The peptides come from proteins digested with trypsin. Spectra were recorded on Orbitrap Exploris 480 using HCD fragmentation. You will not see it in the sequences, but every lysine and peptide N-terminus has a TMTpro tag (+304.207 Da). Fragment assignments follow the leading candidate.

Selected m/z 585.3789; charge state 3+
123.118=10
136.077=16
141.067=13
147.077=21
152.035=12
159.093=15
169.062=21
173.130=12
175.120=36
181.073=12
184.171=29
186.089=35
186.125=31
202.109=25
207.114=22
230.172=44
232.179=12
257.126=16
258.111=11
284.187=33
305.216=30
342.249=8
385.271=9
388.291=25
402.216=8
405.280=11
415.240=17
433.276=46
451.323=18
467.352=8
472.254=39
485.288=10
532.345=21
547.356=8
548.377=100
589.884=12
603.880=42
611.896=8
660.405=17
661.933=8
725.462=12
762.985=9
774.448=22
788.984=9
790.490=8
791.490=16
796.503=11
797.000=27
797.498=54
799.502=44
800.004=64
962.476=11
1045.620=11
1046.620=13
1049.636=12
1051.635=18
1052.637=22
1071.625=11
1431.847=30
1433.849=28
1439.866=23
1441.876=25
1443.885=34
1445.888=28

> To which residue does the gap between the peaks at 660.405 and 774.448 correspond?
Measured gap 114.043 versus residue mass 114.043: a match to asparagine (N).

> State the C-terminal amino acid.
K = lysine.

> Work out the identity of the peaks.
y1 = 451.323, y2 = 548.377, y5++ = 611.896, b1 = 433.276, b2 = 532.345, b3 = 660.405, b4 = 774.448, b5++ = 603.880, a1 = 405.280, tag ion = 305.216

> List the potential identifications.
QVQNKPK (0.99)

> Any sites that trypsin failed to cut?
Missed sites: 0.

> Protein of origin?
Cell division cycle protein 27 homolog (Cdc27, A2A6Q5), residues 257 to 263.

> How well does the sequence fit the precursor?
Calculated m/z: 585.3750; error: +6.7 ppm.